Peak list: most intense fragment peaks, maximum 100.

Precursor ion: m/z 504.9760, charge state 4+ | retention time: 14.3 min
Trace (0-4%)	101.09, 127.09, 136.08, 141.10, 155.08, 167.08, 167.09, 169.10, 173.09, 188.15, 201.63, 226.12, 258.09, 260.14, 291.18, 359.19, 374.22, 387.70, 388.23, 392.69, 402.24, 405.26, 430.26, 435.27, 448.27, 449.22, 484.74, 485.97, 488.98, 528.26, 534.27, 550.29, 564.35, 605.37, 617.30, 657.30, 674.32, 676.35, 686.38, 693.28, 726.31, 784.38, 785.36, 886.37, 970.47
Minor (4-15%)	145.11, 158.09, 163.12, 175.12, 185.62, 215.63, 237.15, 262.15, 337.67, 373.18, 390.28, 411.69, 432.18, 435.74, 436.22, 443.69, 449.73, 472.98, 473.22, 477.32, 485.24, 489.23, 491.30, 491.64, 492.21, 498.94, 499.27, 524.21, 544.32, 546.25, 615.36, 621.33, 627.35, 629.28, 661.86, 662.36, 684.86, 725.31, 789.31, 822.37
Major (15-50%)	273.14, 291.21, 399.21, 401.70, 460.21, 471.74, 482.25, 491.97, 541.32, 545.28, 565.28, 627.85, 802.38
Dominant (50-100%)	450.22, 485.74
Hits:
1. [iTRAQ4plex]-ERDEAGPAPPC[Carbamidomethyl]M[Oxidation]M[Oxidation]HSR (0.98)
Mods: an iTRAQ 4-plex tag on the N-terminus, carbamidomethylation on C11, oxidation on M12 and oxidation on M13 | Chemical formula: C77[13C]3H129N26[15N]O28S3 | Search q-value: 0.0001 | Neutral mass: 2015.875 Da
Fragment ions:
internal-GP-CO: 127.09
internal-PA-CO: 141.10
internal-GP: 155.08
y1-NH3: 158.09
internal-PA: 169.10
y1: 175.12
b2^2+: 215.63
internal-AGP: 226.12
internal-PC[Carbamidomethyl]: 258.09
y2: 262.15
b3^2+: 273.14
b4^2+: 337.67
b5^2+: 373.18
b6-H2O^2+: 392.69
y3: 399.21
b6^2+: 401.70
b2: 430.26
b7^2+: 450.22
y4-CH4SO: 482.25
b8^2+: 485.74
precursor-CH4SO^4+: 488.98
precursor-CH4SO^4+ isotope: 489.23
y8-CH4SO^2+: 492.21
y8^2+: 524.21
b3-NH3: 528.26
b9^2+: 534.27
b3: 545.28
y4: 546.25
y5-CH4SO: 629.28
b4-NH3: 657.30
b4: 674.32
y5: 693.28
b6-H2O: 784.38
b6-NH3: 785.36
y6-CH4SO: 789.31
b6: 802.38
y7-CH4SO: 886.37
b8: 970.47

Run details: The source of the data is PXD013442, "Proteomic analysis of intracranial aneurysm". The origin of the sample is Homo sapiens. Experimental condition: material: brain vessel tissue; groups in itraq mix: control and three intracranial aneurysm subgroups (pooled). Digestion enzyme: trypsin. Instrument and fragmentation method: LTQ Orbitrap, HCD.